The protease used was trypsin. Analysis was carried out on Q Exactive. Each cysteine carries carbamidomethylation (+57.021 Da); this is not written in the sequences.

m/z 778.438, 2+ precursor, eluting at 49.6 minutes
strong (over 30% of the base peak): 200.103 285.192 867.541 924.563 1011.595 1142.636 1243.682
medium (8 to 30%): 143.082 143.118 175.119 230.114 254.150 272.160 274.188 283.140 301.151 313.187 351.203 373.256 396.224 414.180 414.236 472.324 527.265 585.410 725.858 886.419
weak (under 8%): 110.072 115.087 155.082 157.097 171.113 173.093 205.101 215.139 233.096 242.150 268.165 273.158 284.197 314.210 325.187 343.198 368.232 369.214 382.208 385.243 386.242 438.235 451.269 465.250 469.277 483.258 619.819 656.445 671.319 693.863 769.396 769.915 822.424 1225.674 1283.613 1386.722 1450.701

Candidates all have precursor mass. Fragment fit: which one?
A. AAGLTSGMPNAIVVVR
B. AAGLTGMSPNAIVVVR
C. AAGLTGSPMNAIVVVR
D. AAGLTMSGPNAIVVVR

Answer: D

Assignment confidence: firm
Peaks accounted for: 115.087 -> a2+, 143.082 -> b2+, 143.118 -> int GL-CO, 155.082 -> int GP, 171.113 -> int GL, 175.119 -> y1+, 200.103 -> b3+, 205.101 -> int TM-CO, 215.139 -> int LT, 233.096 -> int TM, 242.150 -> int AGL, 254.150 -> int GLT-H2O, 272.160 -> int GLT, 274.188 -> y2+, 283.140 -> int PNA, 284.197 -> int AIV, 285.192 -> a4+, 313.187 -> b4+, 343.198 -> int AGLT, 373.256 -> y3+, 386.242 -> a5+, 396.224 -> b5-H2O+, 414.236 -> b5+, 472.324 -> y4+, 527.265 -> b6-H2O+, 585.410 -> y5+, 656.445 -> y6+, 671.319 -> b8-H2O+, 769.915 -> precursor-NH3++, 867.541 -> y8+, 924.563 -> y9+, 1011.595 -> y10+, 1142.636 -> y11+, 1225.674 -> y12-H2O+, 1243.682 -> y12+